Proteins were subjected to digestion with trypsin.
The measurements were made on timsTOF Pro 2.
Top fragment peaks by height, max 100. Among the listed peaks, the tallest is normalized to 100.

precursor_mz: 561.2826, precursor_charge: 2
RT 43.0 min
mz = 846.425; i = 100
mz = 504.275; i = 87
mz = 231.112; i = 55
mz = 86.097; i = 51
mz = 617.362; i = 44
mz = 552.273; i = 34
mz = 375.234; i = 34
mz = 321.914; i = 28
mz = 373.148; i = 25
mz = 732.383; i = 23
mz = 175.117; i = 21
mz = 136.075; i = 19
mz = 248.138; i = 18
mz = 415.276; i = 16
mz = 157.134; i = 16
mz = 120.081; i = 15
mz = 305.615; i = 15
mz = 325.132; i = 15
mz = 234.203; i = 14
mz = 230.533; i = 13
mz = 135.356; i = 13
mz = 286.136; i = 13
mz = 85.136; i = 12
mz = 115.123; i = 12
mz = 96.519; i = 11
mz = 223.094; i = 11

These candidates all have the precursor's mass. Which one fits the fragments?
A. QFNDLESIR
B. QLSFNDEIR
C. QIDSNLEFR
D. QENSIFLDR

A
Counting the matched b and y ions gives 6 for A, 1 for B, 1 for C and 1 for D.

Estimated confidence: firm
Annotated peaks: imm L/I = 86.097, imm F = 120.081, y1+ = 175.117, a2+ = 248.138, b3-NH3+ = 373.148, y3+ = 375.234, y4+ = 504.275, prec-H2O++ = 552.273, y5+ = 617.362, y6+ = 732.383, y7+ = 846.425